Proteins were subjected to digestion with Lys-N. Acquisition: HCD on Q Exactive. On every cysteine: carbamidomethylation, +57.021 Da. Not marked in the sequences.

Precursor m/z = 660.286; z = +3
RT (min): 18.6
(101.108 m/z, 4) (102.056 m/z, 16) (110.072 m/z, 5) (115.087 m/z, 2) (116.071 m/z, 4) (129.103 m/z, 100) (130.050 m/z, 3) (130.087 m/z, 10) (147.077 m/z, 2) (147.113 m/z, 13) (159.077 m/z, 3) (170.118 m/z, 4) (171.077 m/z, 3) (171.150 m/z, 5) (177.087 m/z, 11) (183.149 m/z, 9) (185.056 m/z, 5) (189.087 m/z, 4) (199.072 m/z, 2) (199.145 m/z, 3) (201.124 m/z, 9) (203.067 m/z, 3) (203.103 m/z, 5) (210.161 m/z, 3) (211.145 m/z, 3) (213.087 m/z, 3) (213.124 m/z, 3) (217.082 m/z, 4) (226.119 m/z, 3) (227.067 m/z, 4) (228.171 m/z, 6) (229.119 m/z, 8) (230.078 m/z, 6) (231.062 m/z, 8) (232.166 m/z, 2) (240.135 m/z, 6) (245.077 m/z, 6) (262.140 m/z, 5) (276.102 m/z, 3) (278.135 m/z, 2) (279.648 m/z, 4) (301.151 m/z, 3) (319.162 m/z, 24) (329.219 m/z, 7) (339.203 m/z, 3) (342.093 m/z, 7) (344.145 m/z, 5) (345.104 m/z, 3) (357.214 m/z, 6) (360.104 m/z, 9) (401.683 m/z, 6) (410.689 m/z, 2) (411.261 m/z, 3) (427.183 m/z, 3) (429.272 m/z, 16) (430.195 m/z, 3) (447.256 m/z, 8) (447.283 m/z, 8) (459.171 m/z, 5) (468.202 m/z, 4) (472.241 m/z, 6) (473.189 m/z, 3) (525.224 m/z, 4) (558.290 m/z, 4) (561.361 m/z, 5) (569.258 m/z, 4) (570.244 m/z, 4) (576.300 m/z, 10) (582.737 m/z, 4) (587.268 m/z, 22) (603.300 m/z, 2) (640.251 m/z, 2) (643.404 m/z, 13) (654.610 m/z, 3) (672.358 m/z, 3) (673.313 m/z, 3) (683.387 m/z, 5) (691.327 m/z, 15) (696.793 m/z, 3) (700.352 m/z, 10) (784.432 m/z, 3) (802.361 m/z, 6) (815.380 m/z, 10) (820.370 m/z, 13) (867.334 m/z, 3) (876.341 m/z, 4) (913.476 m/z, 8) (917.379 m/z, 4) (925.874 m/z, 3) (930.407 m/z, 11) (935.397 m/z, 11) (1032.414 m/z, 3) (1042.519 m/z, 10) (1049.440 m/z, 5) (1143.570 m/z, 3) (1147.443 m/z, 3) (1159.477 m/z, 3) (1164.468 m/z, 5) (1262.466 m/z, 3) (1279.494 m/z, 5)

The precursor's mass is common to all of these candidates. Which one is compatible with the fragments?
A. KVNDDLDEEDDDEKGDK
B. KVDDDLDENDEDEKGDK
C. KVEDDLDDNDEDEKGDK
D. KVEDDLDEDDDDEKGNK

C, namely KVEDDLDDNDEDEKGDK. Matching the b and y ions to the spectrum gives 9 for A, 17 for B, 27 for C and 14 for D.

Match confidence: 99%
Peak annotations:
129.103 → y1-H2O
319.162 → y3
587.268 → b5
102.056 → Imm-E
691.327 → y6
147.113 → y1
820.370 → y7
935.397 → y8
930.407 → b8
700.352 → b6
130.087 → y1-NH3
815.380 → b7
576.300 → y5
201.124 → int. VE-CO
360.104 → int. EDD
229.119 → int. VE
231.062 → int. DD
447.256 → y4
342.093 → int. EDD-H2O
329.219 → a3
472.241 → b4
245.077 → int. ED
802.361 → y7-H2O
401.683 → y7-H2O++
357.214 → b3
228.171 → b2
230.078 → int. DN
1049.440 → y9
1279.494 → y11
344.145 → int. VED
459.171 → int. VEDD
1164.468 → y10
262.140 → y2
582.737 → y10++
876.341 → y15++
570.244 → b5-NH3
525.224 → y9++
569.258 → b5-H2O
101.108 → a1
917.379 → y8-H2O
217.082 → int. ED-CO
279.648 → y5-H2O++
558.290 → y5-H2O
227.067 → int. ED-H2O
468.202 → y8++
654.610 → p-NH3+++
473.189 → int. EDDL
1262.466 → y11-NH3
1159.477 → b10
210.161 → b2-H2O
925.874 → y16++
696.793 → y12++
301.151 → y3-H2O
672.358 → a6
867.334 → y15-H2O++
211.145 → b2-NH3
1147.443 → y10-NH3
339.203 → b3-H2O
203.067 → int. DD-CO
1032.414 → y9-NH3
345.104 → int. DDN
673.313 → y6-H2O
430.195 → int. DEKG
410.689 → y7++
640.251 → y11++